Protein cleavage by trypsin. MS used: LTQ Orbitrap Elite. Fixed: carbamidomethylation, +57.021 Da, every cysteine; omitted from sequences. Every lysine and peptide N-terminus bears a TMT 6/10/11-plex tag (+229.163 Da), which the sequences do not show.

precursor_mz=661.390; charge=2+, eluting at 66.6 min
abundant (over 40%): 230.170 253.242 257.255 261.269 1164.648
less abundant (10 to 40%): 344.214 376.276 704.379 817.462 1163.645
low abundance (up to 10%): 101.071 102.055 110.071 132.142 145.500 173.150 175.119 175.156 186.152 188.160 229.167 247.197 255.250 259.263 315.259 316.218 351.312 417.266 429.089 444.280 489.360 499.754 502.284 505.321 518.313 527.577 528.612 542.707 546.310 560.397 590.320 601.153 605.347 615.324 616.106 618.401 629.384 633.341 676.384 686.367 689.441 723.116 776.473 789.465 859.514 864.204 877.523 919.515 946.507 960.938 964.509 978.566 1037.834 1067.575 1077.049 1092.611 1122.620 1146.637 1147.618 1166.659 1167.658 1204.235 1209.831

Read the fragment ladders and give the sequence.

The precursor ion (m/z 661.390, charge 2+) has a neutral mass of 1320.765 Da.

y-ion series, C-terminus onward, starting at 19.018 (water plus a proton):
y1 376.276: +357.258 = K(+229.16)
y2 505.321: +129.045 = E
y3 618.401: +113.080 = L/I
y4 689.441: +71.040 = A
y5 776.473: +87.032 = S
y6 877.523: +101.050 = T
y7 978.566: +101.043 = T
Step from the final y ion to the whole peptide (MH+): 343.21 = N with the terminal +229.16

Take a proton (1.007) as the start and read the b series from the N-terminus:
b1 344.214: +343.207 = N with the terminal +229.16
b3 546.310: +202.096 = a gap consistent with A + M, or T + T
b4 633.341: +87.031 = S
b5 704.379: +71.038 = A
b6 817.462: +113.083 = L/I
b7 946.507: +129.045 = E
Beyond the last b ion, up to the whole peptide (MH+, less water): 357.26 = K(+229.16)

The matching sequence is NTTSALEK, which has a calculated mass of 1320.765 Da. Note that the steps do not separate L from I.

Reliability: very strong, 99%
Peak labels:
376.276 → y1 +K
505.321 → y2 +E
618.401 → y3 +L
689.441 → y4 +A
776.473 → y5 +S
877.523 → y6 +T
978.566 → y7 +T
344.214 → b1 +N
546.310 → b3 +TT
633.341 → b4 +S
704.379 → b5 +A
817.462 → b6 +L
946.507 → b7 +E
859.514 → y6-H2O
686.367 → b5-H2O
316.218 → a1
417.266 → a2
518.313 → a3
605.347 → a4
676.384 → a5
789.465 → a6
102.055 → imm(E)
230.170 → tag ion